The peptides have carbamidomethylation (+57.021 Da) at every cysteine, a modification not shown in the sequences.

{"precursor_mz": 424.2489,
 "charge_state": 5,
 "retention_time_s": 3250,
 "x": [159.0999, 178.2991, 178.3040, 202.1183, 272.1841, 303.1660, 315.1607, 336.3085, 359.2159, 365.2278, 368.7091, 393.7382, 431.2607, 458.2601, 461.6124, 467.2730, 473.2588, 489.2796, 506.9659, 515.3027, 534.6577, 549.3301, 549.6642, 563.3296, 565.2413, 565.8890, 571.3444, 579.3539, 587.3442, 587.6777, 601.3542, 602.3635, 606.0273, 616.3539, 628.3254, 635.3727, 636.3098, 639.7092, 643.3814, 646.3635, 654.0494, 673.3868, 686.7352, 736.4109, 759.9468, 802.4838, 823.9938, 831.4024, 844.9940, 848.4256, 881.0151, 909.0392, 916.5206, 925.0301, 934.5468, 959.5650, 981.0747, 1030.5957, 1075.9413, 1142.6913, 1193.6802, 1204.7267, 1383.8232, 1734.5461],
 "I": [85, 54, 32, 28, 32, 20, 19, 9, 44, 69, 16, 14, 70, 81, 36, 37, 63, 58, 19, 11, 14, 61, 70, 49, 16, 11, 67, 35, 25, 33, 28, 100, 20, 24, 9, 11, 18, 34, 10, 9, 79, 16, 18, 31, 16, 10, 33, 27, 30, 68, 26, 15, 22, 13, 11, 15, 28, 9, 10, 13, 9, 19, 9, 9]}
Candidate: SPTKAPHLQLIEGKKNSLR (99%)
Modified residues: none; Chemical formula: C93H161N29O27; Theoretical neutral mass: 2116.2117 Da; Explained intensity: 66%; Backbone bonds with an ion: 14 of 18; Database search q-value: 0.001; Organism: Homo sapiens
Annotation:
602.36,c11²⁺
159.10,z1
458.26,z8²⁺
654.05,c18³⁺
549.66,c15³⁺ 13C
431.26,c4
365.23,z6²⁺
571.34,z10²⁺
473.26,z4
549.33,c15³⁺
489.28,c9²⁺
563.33,z15³⁺
359.22,z3
461.61,z12³⁺
639.71,z17³⁺
587.68,c16³⁺ 13C
272.18,z2
736.41,c7
601.35,z5
202.12,c2
587.34,c16³⁺
616.35,c17³⁺
916.52,z8+H
606.03,z16³⁺
303.17,c3
368.71,c7²⁺
393.74,z7²⁺
1142.69,z10+H
635.37,z11²⁺
802.48,y7
1383.82,z12+H

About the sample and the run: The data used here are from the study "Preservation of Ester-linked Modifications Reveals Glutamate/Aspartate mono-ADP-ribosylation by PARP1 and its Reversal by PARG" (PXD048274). Organism: Homo sapiens. HPF1KO U2OS cells, 2 mM H2O2 10 min; whole cell or nuclear soluble lysate; acidic Arg-C Ultra digestion (pH 5, 3 h); anti-mono-ADPr peptide IP; Orbitrap Fusion Lumos with FAIMS, adenine-ion-triggered HCD or ETD fragmentation. Experimental condition: strain: U2OS; material: cells; genotype: HPF1 knockout; treatment: hydrogen peroxide; dose: 2 mM; time: 10 min; extract: whole cell lysate, mono-ADP-ribose peptide enrichment. Digested with trypsin. MS/MS on Orbitrap Fusion Lumos, fragmentation by ETD.